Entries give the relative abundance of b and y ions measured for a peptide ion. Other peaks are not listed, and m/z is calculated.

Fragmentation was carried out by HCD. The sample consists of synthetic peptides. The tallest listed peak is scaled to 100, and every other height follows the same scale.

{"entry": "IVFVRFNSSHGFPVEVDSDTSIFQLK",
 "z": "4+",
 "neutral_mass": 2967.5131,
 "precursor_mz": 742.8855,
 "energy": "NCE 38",
 "mz": [147.1128, 213.1598, 260.1969, 268.1656, 360.2282, 388.2554, 535.3239, 577.2904, 594.3196, 615.3977, 622.8304, 640.3230, 648.4079, 673.3425, 696.3646, 735.4399, 744.8909, 785.3815, 794.4252, 836.4876, 858.9465, 876.5090, 908.4807, 919.4608, 951.5146, 963.5411, 965.9941, 1009.5101, 1038.5466, 1050.5731, 1153.5735, 1187.6320, 1244.6534, 1391.7219],
 "intensity": [27, 23, 28, 5, 4, 12, 49, 6, 20, 4, 100, 4, 17, 5, 63, 26, 9, 4, 19, 17, 22, 6, 3, 4, 7, 5, 6, 4, 10, 22, 7, 8, 9, 25],
 "ion": ["y1", "b2", "y2", "y4^2", "b3", "y3", "y4", "y10^2", "b10^2", "b5", "b11^2", "y17^3", "y5", "b18^3", "b12^2", "y6", "b13^2", "y21^3", "b14^2", "y7", "b15^2", "b7", "b16^2", "y24^3", "y8", "b8", "b17^2", "b18^2", "y9", "b9", "y10", "b10", "b11", "b12"]}

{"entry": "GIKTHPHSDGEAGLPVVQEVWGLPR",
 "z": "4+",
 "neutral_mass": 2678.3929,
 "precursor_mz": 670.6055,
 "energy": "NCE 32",
 "mz": [171.1128, 175.1190, 272.1717, 385.2558, 442.2773, 499.9197, 542.3009, 580.2782, 615.7968, 628.3566, 644.3074, 651.6656, 700.8495, 727.4250, 749.3759, 798.9101, 803.4167, 848.4443, 856.4676, 858.4581, 911.4783, 912.4736, 976.9949, 984.5261, 1026.5291, 1083.5946, 1230.5862, 1400.6917],
 "intensity": [7, 24, 32, 9, 47, 4, 8, 3, 8, 65, 50, 7, 100, 33, 22, 51, 8, 22, 31, 7, 6, 13, 7, 30, 6, 9, 4, 12],
 "ion": ["b2", "y1", "y2", "y3", "y4", "b15^3", "y9^2", "b11^2", "b12^2", "y5", "b13^2", "b19^3", "b14^2", "y6", "b15^2", "b16^2", "b23^3", "b17^2", "y7", "b8", "y17^2", "b18^2", "b19^2", "y8", "b20^2", "y9", "b12", "b14"]}

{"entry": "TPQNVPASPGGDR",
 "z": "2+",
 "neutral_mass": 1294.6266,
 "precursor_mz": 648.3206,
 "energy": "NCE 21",
 "mz": [175.1190, 199.1077, 327.1663, 347.1674, 378.6854, 441.2092, 501.2416, 540.2776, 549.2703, 588.2736, 597.7968, 637.3304, 659.3107, 708.3675, 756.3635, 795.3995, 855.4319, 969.4749, 1097.5334, 1121.5222],
 "intensity": [3, 3, 2, 1, 3, 9, 9, 72, 15, 4, 12, 1, 2, 3, 100, 4, 6, 6, 3, 1],
 "ion": ["y1", "b2", "b3", "y3", "y8^2", "b4", "y5", "b5", "y11^2", "y6", "y12^2", "b6", "y7", "b7", "y8", "b8", "y9", "y10", "y11", "b12"]}

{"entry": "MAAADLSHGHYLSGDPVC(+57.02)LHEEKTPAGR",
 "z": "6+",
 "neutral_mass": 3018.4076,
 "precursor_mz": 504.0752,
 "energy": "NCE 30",
 "mz": [175.1190, 200.6188, 203.0849, 232.1404, 251.1426, 274.1220, 303.1775, 379.7114, 400.2303, 427.6949, 444.2327, 460.1860, 466.2383, 496.2244, 498.5892, 501.2780, 509.5613, 512.7621, 536.9315, 569.3042, 573.2701, 577.7560, 584.9493, 628.2786, 629.3729, 634.2980, 649.3195, 677.8141, 698.8537, 741.6919, 747.3801, 758.4155, 763.8383, 787.3782, 797.3610, 804.8936, 816.3889, 833.4043, 854.0836, 854.3825, 876.9203, 887.4581, 892.4259, 933.4623, 963.4630, 991.4414, 1014.9940, 1024.5171, 1137.6011, 1297.6317],
 "intensity": [10, 45, 22, 8, 8, 8, 28, 1, 100, 4, 2, 2, 1, 11, 35, 18, 2, 25, 3, 12, 1, 3, 1, 4, 9, 1, 49, 1, 26, 1, 55, 12, 6, 5, 6, 4, 3, 8, 1, 4, 17, 14, 1, 4, 1, 2, 2, 10, 3, 2],
 "ion": ["y1", "y4^2", "b2", "y2", "y5^2", "b3", "y3", "y7^2", "y4", "b9^2", "y8^2", "b5", "y12^3", "b10^2", "y13^3", "y5", "b15^3", "y9^2", "y14^3", "y10^2", "b6", "b11^2", "y16^3", "b18^3", "y6", "b12^2", "y11^2", "b13^2", "y12^2", "y20^3", "y13^2", "y7", "b15^2", "y21^3", "b8", "y14^2", "y22^3", "y15^2", "y23^3", "b9", "y16^2", "y8", "y24^3", "y17^2", "y27^3", "b10", "y18^2", "y9", "y10", "y11"]}

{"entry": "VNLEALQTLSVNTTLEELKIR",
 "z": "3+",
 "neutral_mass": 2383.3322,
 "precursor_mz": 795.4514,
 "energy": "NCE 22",
 "mz": [175.1190, 214.1186, 327.2027, 456.2453, 527.2824, 640.3665, 701.8986, 758.4407, 768.4250, 808.9645, 872.9938, 929.5358, 965.0544, 1029.5757, 1086.1177],
 "intensity": [11, 79, 40, 17, 19, 24, 43, 31, 19, 67, 100, 72, 90, 75, 65],
 "ion": ["y1", "b2", "b3", "b4", "b5", "b6", "y12^2", "y13^2", "b7", "y14^2", "y15^2", "y16^2", "y17^2", "y18^2", "y19^2"]}

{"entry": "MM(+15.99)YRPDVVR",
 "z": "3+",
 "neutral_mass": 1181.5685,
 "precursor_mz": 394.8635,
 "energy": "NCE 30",
 "mz": [175.1190, 274.1874, 279.0832, 293.1714, 299.6274, 371.2219, 373.2558, 452.7536, 488.2827, 526.2713, 585.3355],
 "intensity": [27, 5, 5, 4, 2, 10, 27, 100, 5, 62, 33],
 "ion": ["y1", "y2", "b2", "y5^2", "b4^2", "y6^2", "y3", "y7^2", "y4", "y8^2", "y5"]}

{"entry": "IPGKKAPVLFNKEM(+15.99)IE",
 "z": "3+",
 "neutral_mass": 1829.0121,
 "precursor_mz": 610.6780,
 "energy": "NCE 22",
 "mz": [148.0604, 211.1441, 261.1445, 346.7263, 390.1838, 396.2605, 408.1799, 452.8026, 463.7180, 520.2601, 526.3368, 537.2225, 583.3582, 618.3207, 647.4057, 665.3174, 711.9270, 779.3604, 785.4447, 791.5138, 810.4449, 841.9868, 858.9713, 904.5978, 926.4288, 1039.5128],
 "intensity": [53, 16, 29, 2, 2, 100, 5, 88, 22, 16, 48, 3, 19, 6, 10, 12, 9, 50, 65, 22, 45, 65, 69, 11, 61, 16],
 "ion": ["y1", "b2", "y2", "b7^2", "y6^2", "b4", "y3", "b9^2", "y7^2", "y8^2", "b10^2", "y4", "b11^2", "y10^2", "b12^2", "y5", "b13^2", "y6", "b14^2", "b8", "y14^2", "b15^2", "y15^2", "b9", "y7", "y8"]}

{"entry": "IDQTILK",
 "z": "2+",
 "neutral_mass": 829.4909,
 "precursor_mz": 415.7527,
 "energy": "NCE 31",
 "mz": [147.1128, 229.1183, 260.1969, 357.1768, 373.2809, 458.2245, 474.3286, 571.3086, 602.3872, 717.4141],
 "intensity": [23, 14, 35, 3, 15, 17, 19, 4, 27, 100],
 "ion": ["y1", "b2", "y2", "b3", "y3", "b4", "y4", "b5", "y5", "y6"]}

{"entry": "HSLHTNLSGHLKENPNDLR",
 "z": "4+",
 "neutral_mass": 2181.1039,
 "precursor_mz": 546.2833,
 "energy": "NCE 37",
 "mz": [175.1190, 225.0982, 238.1242, 288.2030, 288.6481, 307.6665, 338.1823, 345.6695, 402.2116, 474.2383, 475.2412, 493.2567, 517.2729, 542.7678, 599.3098, 614.3256, 682.3556, 690.3549, 728.3686, 746.8970, 803.9185, 854.4423, 857.4112, 947.4694, 985.5061, 1098.5902],
 "intensity": [20, 22, 14, 100, 11, 15, 15, 22, 6, 5, 12, 4, 12, 6, 6, 45, 6, 9, 24, 6, 9, 9, 32, 8, 21, 10],
 "ion": ["y1", "b2", "b4^2", "y2", "b5^2", "y5^2", "b3", "b6^2", "b7^2", "b9^2", "b4", "y8^2", "y4", "b10^2", "b11^2", "y5", "y18^3", "y12^2", "y6", "y13^2", "y14^2", "y15^2", "y7", "b9", "y8", "y9"]}

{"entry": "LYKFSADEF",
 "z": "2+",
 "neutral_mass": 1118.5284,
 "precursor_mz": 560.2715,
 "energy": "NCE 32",
 "mz": [166.0863, 277.1547, 295.1288, 405.2496, 410.1558, 413.2107, 477.7320, 481.1929, 552.3181, 568.2249, 639.3501, 710.3872, 715.2933, 825.4141, 843.3883, 954.4567, 1006.4517],
 "intensity": [100, 8, 3, 4, 2, 4, 2, 1, 15, 2, 7, 7, 5, 25, 41, 12, 20],
 "ion": ["y1", "b2", "y2", "b3", "y3", "b7^2", "b8^2", "y4", "b4", "y5", "b5", "b6", "y6", "b7", "y7", "b8", "y8"]}

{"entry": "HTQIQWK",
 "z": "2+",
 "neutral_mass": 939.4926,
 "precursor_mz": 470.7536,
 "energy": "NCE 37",
 "mz": [147.1128, 239.1139, 333.1921, 367.1725, 461.2507, 480.2565, 574.3348, 608.3151, 702.3933, 794.3944, 803.4410],
 "intensity": [97, 100, 91, 69, 25, 75, 21, 38, 7, 7, 35],
 "ion": ["y1", "b2", "y2", "b3", "y3", "b4", "y4", "b5", "y5", "b6", "y6"]}

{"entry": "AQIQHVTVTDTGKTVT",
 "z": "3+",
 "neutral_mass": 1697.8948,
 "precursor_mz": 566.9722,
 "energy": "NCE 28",
 "mz": [110.0706, 120.0655, 200.1030, 219.1339, 303.6765, 313.1870, 320.1816, 389.7140, 411.7138, 439.2481, 448.2766, 461.2480, 489.7720, 505.2980, 547.2855, 578.3045, 606.3457, 626.3200, 629.8355, 677.3729, 690.3675, 721.3727, 740.8914, 750.4069, 778.4206, 790.4255, 822.4203, 877.4890, 921.4888, 1022.5364, 1093.5636, 1121.6049],
 "intensity": [11, 37, 35, 6, 3, 5, 4, 7, 4, 2, 4, 8, 5, 25, 3, 9, 44, 2, 9, 15, 3, 55, 7, 16, 13, 3, 85, 7, 100, 9, 2, 2],
 "ion": ["imm H", "y1", "b2", "y2", "y6^2", "b3", "y3", "b7^2", "y8^2", "b8^2", "y4", "y9^2", "b9^2", "y5", "b10^2", "b5", "y6", "b12^2", "y12^2", "b6", "b13^2", "y7", "b14^2", "y14^2", "b7", "b15^2", "y8", "b8", "y9", "y10", "b10", "y11"]}

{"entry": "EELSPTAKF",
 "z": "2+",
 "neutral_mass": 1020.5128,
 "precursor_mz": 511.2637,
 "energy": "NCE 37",
 "mz": [166.0863, 259.0925, 282.1630, 294.1812, 325.6790, 365.2183, 372.1765, 382.2211, 459.2086, 466.2660, 563.3188, 650.3508, 763.4349, 856.4411, 892.4775],
 "intensity": [16, 56, 37, 60, 4, 33, 3, 1, 1, 24, 100, 43, 17, 1, 3],
 "ion": ["y1", "b2", "y5^2", "y2", "y6^2", "y3", "b3", "y7^2", "b4", "y4", "y5", "y6", "y7", "b8", "y8"]}

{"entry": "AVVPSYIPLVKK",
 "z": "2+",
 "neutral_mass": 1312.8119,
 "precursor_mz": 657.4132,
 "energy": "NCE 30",
 "mz": [147.1128, 171.1128, 270.1812, 275.2078, 374.2762, 522.8262, 572.3604, 584.4130, 697.4971, 947.5924, 1044.6451, 1143.7136],
 "intensity": [10, 54, 11, 7, 1, 100, 18, 33, 7, 18, 82, 4],
 "ion": ["y1", "b2", "b3", "y2", "y3", "y9^2", "y10^2", "y5", "y6", "y8", "y9", "y10"]}